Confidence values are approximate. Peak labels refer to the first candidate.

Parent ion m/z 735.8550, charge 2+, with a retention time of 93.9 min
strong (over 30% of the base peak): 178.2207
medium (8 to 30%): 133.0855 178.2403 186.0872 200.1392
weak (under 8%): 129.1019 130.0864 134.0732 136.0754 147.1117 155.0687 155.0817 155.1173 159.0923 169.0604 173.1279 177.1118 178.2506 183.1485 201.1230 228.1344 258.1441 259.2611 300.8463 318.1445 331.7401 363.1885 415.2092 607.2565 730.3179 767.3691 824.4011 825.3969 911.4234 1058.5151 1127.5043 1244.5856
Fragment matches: y1 at 147.1117 | y3 at 363.1885 | y6 at 767.3691 | y7 at 824.4011 | y8 at 911.4234 | y9 at 1058.5151 | b2 at 228.1344 | y1-H2O at 129.1019 | y1-NH3 at 130.0864 | y2-H2O at 258.1441 | a2 at 200.1392 | W immonium at 159.0923
Proposed sequence: NIGQFSGFAWSEK
Match confidence: 99%
Modifications: none | Calculated monoisotopic mass: 1469.6939 Da | Error: +1.0 ppm | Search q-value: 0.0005 | Order not shown by the fragments: N1-I2, G3-Q4, F8-W10, S11-E12

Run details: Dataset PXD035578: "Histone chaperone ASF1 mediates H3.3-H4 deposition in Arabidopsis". The origin of the sample is Arabidopsis thaliana. Recorded for this sample: strain: Col-0; method: IP-MS, 140 min gradient, Orbitrap. enzyme=trypsin. Precursor fragmentation: HCD.